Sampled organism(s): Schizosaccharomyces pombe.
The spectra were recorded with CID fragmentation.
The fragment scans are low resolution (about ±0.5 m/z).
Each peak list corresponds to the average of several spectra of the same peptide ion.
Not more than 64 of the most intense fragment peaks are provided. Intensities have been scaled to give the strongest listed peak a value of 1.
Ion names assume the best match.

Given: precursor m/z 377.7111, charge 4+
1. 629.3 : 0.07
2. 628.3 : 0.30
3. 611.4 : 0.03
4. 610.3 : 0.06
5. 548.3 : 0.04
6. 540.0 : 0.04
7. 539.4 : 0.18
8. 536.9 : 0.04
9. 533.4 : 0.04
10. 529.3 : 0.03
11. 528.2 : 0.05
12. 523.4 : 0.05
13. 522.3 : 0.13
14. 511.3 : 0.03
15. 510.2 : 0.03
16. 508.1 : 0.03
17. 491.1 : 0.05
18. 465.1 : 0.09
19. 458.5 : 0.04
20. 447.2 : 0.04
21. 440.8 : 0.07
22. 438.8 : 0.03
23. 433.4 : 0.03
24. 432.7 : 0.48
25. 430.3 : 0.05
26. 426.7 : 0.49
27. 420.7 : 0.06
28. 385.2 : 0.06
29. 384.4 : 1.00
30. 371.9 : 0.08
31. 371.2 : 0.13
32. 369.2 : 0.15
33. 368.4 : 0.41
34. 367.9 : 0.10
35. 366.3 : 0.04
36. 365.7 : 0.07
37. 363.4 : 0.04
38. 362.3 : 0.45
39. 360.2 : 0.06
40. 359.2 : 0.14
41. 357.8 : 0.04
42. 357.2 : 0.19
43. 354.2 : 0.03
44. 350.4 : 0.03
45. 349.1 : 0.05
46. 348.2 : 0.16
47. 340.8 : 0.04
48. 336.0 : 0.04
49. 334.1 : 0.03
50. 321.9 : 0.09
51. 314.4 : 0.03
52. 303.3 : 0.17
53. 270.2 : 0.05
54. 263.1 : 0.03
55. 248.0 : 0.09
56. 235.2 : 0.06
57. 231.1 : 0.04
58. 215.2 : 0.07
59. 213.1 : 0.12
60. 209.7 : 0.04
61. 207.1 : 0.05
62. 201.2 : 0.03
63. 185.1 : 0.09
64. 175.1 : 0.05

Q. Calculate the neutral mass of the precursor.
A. Multiplying (m/z − 1.00728) by 4 gives a neutral mass of 1506.815 Da.

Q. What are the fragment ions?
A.
- 175.1: y1 +R
- 303.3: y2 +K
- 384.4: y6 2+
- 432.7: y11 3+
- 213.1: b2 +VI
- 628.3: b6
- 371.2: b7 2+ +I
- 539.4: y9-H2O 2+
- 362.3: b7-H2O 2+
- 185.1: a2
- 629.3: b6 isotope

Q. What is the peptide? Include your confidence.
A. VIVTNTIPHDDKR (99%)

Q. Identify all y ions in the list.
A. y1, y2, y6 and y11.

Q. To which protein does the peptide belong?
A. Ribose-phosphate pyrophosphokinase 2 (SPCC1620.06c, O94413), residues 272 to 284.